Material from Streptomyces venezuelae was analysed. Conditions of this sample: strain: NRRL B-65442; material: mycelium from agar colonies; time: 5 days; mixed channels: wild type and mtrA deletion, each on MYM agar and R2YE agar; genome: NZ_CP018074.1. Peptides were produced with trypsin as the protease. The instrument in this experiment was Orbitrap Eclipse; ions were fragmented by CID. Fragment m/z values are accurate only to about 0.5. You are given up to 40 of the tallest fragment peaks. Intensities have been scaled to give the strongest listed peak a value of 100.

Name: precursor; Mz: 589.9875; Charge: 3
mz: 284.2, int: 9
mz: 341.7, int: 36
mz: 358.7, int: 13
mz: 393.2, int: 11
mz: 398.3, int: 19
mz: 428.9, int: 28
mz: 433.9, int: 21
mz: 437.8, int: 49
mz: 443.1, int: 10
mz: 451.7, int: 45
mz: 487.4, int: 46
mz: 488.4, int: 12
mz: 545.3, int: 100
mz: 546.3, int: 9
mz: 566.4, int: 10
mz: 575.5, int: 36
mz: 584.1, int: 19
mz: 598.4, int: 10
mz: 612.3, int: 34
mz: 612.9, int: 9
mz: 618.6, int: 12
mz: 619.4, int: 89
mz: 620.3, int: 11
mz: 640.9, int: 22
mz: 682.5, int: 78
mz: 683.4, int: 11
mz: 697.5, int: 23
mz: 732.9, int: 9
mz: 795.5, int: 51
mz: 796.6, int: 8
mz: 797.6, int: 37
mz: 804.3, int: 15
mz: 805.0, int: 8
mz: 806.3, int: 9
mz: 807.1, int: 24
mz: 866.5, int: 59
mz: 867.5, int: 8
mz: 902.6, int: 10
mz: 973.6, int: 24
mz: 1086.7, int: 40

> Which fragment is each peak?
y6^2 at 341.7, y7^2 at 398.3, y8^2 at 433.9, b6^2 or b2-18 at 487.4, y4 at 488.4, y5 at 545.3, y5 13C at 546.3, y10-18^2 at 566.4, y10^2 at 575.5, parent-18^3 at 584.1, b8^2 at 612.3, b3 at 619.4, b3 13C at 620.3, b9^2 at 640.9, y6 at 682.5, y6 13C at 683.4, b10^2 at 697.5, b11^2 at 732.9, y7 at 795.5, y7 13C at 796.6, b12^2 at 797.6, y8 at 866.5, y8 13C at 867.5, b5 at 902.6, b6 at 973.6, b7 at 1086.7

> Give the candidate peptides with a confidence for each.
(+304.21)-EANPWALHGIAER, confident

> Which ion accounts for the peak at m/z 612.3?
You are looking at b8^2 at m/z 612.3, which corresponds to the first 8 residues (EANPWALH), charge 2+.

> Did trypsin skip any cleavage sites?
Missed cleavages: none.